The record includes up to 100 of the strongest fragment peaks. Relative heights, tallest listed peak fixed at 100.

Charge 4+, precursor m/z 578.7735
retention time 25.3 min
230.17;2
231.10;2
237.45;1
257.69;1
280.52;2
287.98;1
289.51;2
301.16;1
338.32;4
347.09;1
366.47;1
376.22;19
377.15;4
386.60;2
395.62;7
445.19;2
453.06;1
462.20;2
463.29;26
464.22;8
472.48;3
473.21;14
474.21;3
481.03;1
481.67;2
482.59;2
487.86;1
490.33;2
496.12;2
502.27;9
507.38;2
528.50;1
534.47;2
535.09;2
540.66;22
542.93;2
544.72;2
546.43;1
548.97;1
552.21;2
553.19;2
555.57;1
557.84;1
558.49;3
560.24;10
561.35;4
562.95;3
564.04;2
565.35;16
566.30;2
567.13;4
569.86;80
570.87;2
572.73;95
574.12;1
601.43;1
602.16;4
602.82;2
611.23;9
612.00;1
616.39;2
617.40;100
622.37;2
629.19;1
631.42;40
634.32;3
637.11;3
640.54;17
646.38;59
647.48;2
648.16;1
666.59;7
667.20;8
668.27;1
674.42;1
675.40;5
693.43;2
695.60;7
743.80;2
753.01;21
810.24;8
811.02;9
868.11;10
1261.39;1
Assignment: (tmt)-GHVAHLEDDEGDDDDSK(tmt)
Reliability: secure, 99%
Molecular formula: C89[13C]8H148N24[15N]2O39
Precursor error: +1.9 ppm
Cleavages seen: 8 of 16
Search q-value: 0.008
Protein: Mitogen-activated protein kinase kinase kinase kinase 3 (Map4k3, Q99JP0)
Protein positions: 407-423
Protein's organism: Mus musculus
Residues the ladder does not order: G1-D9
Annotation: {"376.22": "y1", "463.29": "y2", "462.20": "y6^2+", "602.16": "b9^2+", "667.20": "b10^2+", "695.60": "b11^2+", "753.01": "b12^2+", "502.27": "b12^3+", "810.24": "b13^2+", "540.66": "b13^3+", "868.11": "b14^2+", "617.40": "b15^3+", "646.38": "b16^3+", "560.24": "y3-18", "675.40": "y4-18", "743.80": "b12-18^2+", "640.54": "b16-18^3+", "377.15": "y1 iso1", "464.22": "y2 iso1"}

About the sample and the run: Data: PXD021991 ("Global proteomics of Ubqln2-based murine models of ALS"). The study's record names Homo sapiens and Mus musculus. The sample: material: hippocampus; tmt channels: Ubqln2 knockout and wild type littermates mixed; method: TMT10-plex SPS-MS3, Orbitrap Fusion; fraction: 4. Protein cleavage by trypsin. The method of fragmentation was CID. Fragment tolerance: 0.5 m/z.